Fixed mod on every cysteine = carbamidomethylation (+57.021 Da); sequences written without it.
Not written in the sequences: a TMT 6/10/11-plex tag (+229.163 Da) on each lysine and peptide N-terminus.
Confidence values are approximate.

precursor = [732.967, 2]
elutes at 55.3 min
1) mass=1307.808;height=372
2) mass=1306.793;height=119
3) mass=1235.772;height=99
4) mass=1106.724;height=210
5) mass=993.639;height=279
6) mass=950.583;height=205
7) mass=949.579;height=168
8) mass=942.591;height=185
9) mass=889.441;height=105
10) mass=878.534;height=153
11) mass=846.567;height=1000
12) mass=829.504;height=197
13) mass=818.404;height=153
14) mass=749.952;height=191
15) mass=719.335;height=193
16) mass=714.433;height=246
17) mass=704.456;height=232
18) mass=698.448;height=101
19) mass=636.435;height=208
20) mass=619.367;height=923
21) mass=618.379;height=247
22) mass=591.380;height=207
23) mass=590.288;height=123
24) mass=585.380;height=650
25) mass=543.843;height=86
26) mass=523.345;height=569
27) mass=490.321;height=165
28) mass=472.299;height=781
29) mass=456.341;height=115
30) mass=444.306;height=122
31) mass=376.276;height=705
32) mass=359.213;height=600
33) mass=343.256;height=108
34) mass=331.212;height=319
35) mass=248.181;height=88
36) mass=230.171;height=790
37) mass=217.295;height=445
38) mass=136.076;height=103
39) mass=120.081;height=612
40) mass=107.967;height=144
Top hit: ELFPLLFK, 99%
Intensity explained: 60%
Residues the ladder does not order: P4-L5
Assigned peaks:
120.081: immonium F
230.171: whole tag
359.213: b1+
376.276: y1+
444.306: a2+
472.299: b2+
523.345: y2+
591.380: a3+
619.367: b3+
636.435: y3+
829.504: b5+
846.567: y5+
942.591: b6+
993.639: y6+
1106.724: y7+
Likely co-fragmented peptide: FALGIFAINEAVESGDVGR, 3+, precursor 732.06. Ions: y3+ 331.212, y6+ 590.288, b4+ 618.379, y7+ 719.335, y8+ 818.404, b6+ 878.534, y9+ 889.441, b7+ 949.579

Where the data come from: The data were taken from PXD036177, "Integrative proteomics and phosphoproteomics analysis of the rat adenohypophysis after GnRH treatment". The biological source of the sample is Rattus norvegicus. Conditions of this sample: material: adenohypophysis; multiplexed conditions: negative control and GnRH (gonadorelin) treated. Protease: trypsin. MS/MS on Q Exactive HF, fragmentation by HCD.